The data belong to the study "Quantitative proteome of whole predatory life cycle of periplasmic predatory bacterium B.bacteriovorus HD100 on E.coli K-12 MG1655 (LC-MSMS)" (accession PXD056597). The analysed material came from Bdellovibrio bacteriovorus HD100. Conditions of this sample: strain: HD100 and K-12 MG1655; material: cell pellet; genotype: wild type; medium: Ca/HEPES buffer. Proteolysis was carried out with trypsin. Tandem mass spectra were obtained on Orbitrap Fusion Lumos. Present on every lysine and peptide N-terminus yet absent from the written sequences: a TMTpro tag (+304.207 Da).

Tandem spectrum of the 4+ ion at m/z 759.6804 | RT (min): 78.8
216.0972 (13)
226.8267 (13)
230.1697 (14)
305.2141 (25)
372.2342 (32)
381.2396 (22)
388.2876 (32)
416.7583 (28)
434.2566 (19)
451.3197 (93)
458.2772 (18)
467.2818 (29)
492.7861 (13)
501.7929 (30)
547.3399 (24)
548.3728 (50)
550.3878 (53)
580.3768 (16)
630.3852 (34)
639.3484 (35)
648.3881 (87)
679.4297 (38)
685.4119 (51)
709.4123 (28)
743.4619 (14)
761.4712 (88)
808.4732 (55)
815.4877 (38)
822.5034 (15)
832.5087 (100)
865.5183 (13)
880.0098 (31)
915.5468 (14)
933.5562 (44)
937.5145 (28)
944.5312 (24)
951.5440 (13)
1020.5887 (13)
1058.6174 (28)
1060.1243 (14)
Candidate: ELTLATSQEELFKEEEVK
Estimated confidence: almost certain
Modified residues: only the fixed ones | Chemical formula: C117[13C]21H226N24[15N]6O44 | Explained intensity: 67% | From protein: Putative CarD-like transcriptional regulator (Bd2320, Q6MKR5) | Taxon: Bdellovibrio bacteriovorus
What each peak is:
m/z 216.0972: int(SQ)
m/z 305.2141: tag ion
m/z 434.2566: b1
m/z 451.3197: y1
m/z 547.3399: b2
m/z 550.3878: y2
m/z 580.3768: int(FK)
m/z 648.3881: b3
m/z 679.4297: y3
m/z 685.4119: y6++
m/z 743.4619: b4-H2O
m/z 761.4712: b4
m/z 808.4732: y4
m/z 815.4877: y8++
m/z 822.5034: int(ELFK)
m/z 832.5087: b5
m/z 880.0098: y9++
m/z 915.5468: b6-H2O
m/z 933.5562: b6
m/z 937.5145: y5
m/z 944.5312: y10++
m/z 1020.5887: b7